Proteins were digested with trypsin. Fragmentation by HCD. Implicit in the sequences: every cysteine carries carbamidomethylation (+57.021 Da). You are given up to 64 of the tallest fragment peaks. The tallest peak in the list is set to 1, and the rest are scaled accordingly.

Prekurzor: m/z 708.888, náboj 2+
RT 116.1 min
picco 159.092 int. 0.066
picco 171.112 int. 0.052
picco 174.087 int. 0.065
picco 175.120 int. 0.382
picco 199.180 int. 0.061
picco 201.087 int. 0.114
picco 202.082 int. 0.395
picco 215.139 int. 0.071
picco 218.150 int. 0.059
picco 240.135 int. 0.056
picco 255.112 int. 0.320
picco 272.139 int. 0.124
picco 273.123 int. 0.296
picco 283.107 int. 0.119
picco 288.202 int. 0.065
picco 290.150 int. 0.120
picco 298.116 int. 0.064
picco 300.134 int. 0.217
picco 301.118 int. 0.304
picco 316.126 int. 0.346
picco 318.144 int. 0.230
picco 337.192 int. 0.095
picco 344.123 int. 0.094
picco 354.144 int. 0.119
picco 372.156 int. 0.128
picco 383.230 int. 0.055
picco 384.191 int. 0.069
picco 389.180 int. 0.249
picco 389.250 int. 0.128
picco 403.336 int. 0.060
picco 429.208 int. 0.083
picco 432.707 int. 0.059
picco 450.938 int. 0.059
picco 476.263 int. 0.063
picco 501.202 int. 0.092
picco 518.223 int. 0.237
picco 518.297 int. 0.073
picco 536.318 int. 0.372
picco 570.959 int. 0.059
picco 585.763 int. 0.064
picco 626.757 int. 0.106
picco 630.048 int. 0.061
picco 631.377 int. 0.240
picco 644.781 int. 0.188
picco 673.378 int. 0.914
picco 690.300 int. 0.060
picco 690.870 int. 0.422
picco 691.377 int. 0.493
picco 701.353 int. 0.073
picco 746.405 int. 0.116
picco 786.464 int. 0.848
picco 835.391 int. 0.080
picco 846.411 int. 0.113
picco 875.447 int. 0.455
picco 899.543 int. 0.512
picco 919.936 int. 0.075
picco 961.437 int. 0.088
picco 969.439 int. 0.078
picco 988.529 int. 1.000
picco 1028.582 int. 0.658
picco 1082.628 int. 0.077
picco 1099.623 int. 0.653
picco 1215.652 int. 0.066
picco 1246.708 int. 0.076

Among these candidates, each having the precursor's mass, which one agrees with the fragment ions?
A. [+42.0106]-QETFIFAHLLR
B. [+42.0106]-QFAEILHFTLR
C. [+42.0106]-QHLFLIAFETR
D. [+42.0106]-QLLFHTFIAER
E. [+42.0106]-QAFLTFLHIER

B
b and y ions matched: 3 for A, 13 for B, 2 for C, 2 for D and 4 for E.

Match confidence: very strong, 99%
Fragment assignments: y1 175.120, int(AE) 201.087, int(TL) 215.139, y2 288.202, a2 290.150, b2-18 300.134, b2-17 301.118, b2 318.144, y5^2 337.192, b3-17 372.156, b3 389.180, y3 389.250, b4-17 501.202, b4 518.223, y4 536.318, y5 673.378, y6 786.464, y7 899.543, y8 1028.582, y9 1099.623